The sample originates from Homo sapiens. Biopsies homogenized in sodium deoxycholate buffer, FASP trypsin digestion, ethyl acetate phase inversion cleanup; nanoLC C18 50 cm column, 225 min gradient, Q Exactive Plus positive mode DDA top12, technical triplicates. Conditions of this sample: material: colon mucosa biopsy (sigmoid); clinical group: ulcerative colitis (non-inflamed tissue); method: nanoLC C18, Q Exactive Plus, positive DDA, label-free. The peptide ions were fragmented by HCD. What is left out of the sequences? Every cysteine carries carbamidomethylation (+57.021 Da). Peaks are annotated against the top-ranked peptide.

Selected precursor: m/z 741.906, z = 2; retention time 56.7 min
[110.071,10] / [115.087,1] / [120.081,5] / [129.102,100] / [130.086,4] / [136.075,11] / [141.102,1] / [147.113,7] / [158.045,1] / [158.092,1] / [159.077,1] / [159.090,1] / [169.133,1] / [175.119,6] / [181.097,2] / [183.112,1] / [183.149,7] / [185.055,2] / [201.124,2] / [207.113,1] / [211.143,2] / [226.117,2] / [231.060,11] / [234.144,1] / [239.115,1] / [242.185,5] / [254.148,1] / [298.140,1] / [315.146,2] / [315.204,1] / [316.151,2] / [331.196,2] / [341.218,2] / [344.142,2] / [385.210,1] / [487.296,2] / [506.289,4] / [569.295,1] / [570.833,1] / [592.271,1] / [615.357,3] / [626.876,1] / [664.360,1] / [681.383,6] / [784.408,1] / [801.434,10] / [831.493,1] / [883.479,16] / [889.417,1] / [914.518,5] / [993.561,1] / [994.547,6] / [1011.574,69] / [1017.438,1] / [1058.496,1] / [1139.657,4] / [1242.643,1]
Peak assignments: 129.102 (y1-H2O) | 130.086 (y1-NH3) | 147.113 (y1) | 159.090 (imm(W)) | 183.149 (int(PI-CO)) | 211.143 (int(PI)) | 231.060 (b2) | 234.144 (y2) | 242.185 (int(IK)) | 315.146 (int(WQ)) | 316.151 (a3) | 331.196 (y3) | 344.142 (b3) | 487.296 (y4) | 506.289 (y8 2+) | 569.295 (b5) | 615.357 (y5) | 626.876 (y10 2+) | 664.360 (b6-H2O) | 681.383 (int(PIWQR)) | 784.408 (y6-NH3) | 801.434 (y6) | 914.518 (y7) | 993.561 (y8-H2O) | 994.547 (y8-NH3) | 1011.574 (y8) | 1139.657 (y9)
Top hit: N[Deamidated]DIKPIWQRPSK, very high
Calculated mass: 1481.7991 Da; Share of listed intensity explained: 76%; Protein match: Endoplasmin (HSP90B1, P14625); Protein positions: 337-348; Measured neutral mass: 1481.797 Da; Order taken from the database: N1-D2